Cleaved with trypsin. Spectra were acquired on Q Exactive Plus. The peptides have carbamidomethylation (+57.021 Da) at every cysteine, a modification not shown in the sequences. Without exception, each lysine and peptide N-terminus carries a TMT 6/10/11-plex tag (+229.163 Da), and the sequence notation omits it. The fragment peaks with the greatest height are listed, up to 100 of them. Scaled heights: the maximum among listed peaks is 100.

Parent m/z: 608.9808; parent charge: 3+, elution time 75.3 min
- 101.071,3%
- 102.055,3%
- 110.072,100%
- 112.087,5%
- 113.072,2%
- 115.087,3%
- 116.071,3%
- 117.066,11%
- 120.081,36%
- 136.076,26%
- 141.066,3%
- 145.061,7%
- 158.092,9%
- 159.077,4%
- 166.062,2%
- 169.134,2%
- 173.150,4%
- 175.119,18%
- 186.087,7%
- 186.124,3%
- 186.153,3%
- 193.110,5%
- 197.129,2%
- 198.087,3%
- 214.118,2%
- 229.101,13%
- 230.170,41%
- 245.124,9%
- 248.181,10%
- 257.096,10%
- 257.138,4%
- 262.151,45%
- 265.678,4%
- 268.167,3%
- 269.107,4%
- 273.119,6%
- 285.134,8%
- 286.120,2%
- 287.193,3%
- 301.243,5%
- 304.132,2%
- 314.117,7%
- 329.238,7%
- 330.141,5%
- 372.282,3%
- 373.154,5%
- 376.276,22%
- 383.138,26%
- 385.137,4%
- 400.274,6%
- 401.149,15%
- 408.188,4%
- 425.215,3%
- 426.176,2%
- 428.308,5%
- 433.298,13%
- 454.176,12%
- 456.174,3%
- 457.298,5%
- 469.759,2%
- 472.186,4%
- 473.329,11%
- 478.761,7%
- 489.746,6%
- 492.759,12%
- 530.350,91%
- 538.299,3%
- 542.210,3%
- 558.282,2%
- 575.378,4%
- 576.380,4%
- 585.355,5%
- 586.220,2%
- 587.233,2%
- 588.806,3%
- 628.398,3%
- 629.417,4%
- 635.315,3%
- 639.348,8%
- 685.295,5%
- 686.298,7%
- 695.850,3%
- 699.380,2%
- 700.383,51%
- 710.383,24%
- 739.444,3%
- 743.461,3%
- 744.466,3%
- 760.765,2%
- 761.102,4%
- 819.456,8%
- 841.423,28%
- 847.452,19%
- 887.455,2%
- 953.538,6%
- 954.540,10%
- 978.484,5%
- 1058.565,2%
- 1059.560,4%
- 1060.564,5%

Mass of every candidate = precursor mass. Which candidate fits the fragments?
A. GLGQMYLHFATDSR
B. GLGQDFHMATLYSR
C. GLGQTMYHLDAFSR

B, i.e. GLGQDFHMATLYSR.

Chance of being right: 99%
Assignments: 101.07 = imm Q, 110.07 = imm H, 112.09 = imm R-NH3, 120.08 = imm F, 136.08 = imm Y, 158.09 = y1-NH3, 175.12 = y1, 186.09 = internal GQ, 230.17 = tag ion, 245.12 = y2-NH3, 257.14 = internal FH-CO, 262.15 = y2, 269.11 = internal HM, 285.13 = internal FH, 286.12 = internal MAT-H2O, 287.19 = b1, 304.13 = internal MAT, 372.28 = a2, 400.27 = b2, 408.19 = y3-NH3, 425.22 = y3, 457.30 = b3, 489.75 = y8++, 492.76 = b7++, 538.30 = y4, 558.28 = b8++, 585.36 = b4, 635.32 = b10-H2O++, 639.35 = y5, 700.38 = b5, 710.38 = y6, 819.46 = a6, 841.42 = y7, 847.45 = b6, 978.48 = y8